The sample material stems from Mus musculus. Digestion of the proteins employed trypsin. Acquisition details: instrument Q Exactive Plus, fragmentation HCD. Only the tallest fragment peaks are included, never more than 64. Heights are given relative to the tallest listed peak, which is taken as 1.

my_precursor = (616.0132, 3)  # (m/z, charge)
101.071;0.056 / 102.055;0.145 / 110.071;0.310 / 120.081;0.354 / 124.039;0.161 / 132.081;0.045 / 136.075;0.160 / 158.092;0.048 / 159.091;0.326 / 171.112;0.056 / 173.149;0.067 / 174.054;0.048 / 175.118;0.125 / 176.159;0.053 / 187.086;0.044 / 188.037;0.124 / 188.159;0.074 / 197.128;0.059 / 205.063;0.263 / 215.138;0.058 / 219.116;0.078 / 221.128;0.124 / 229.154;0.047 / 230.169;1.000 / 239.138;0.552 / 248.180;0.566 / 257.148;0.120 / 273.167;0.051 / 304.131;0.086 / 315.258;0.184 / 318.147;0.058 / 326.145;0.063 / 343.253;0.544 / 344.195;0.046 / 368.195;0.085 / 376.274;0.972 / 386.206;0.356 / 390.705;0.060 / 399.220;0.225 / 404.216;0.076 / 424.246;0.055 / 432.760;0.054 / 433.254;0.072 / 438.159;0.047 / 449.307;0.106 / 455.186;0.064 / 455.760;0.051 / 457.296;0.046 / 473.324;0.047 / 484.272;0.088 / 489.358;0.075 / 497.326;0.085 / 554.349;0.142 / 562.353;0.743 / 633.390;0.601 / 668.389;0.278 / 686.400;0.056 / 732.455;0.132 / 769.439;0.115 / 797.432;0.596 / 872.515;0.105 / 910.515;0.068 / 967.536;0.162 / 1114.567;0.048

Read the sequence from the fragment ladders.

The precursor, m/z 616.0132 with charge state 3+, has neutral mass 1845.018 Da.

In the y series, reading runs from the C-terminus and begins at water plus a proton (19.018):
y1 376.274: +357.256 = K(+229.16)
y2 562.353: +186.079 = W
y3 633.390: +71.037 = A
y4 732.455: +99.065 = V
Delta (MH+ - last y): 1113.57 = a gap that this step does not resolve

For the b series, read from the N-terminus and start from a proton (1.007):
b1 343.253: +342.246 = L/I with the terminal +229.16
b3 497.326: +154.073 = a gap that fits G + P (order open)
b4 554.349: +57.023 = G
b5 668.389: +114.040 = N
b6 797.432: +129.043 = E
b7 910.515: +113.083 = L/I
b8 967.536: +57.021 = G
b9 1114.567: +147.031 = M(+15.99)

Result: (tmt)-L[154.073 Da]GNELGM(ox)VAWK(tmt), incomplete where a mass is shown. Leu and Ile weigh the same, so both are written L.

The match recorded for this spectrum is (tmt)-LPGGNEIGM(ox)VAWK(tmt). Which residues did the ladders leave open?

154.073: PG, 154.074 by calculation
Its calculated mass is 1845.022 Da, and the precursor gives 1845.018.

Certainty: secure, 99%
Peak assignments: {"whole tag": 230.169, "y1": 376.274, "y2": 562.353, "y3": 633.390, "b6": 797.432, "b1": 343.253, "W immonium": 159.091, "b5": 668.389, "internal GM(ox)": 205.063, "a1": 315.258, "b8": 967.536, "E immonium": 102.055, "b4": 554.349, "y4": 732.455, "a6": 769.439, "y6-CH4SO": 872.515, "internal GM(ox)V": 304.131, "b3": 497.326, "b7": 910.515, "internal PGGNE": 455.186, "internal PGGN": 326.145, "internal IGM(ox)": 318.147, "internal IG": 171.112, "y2-NH3(2+)": 273.167, "b9": 1114.567}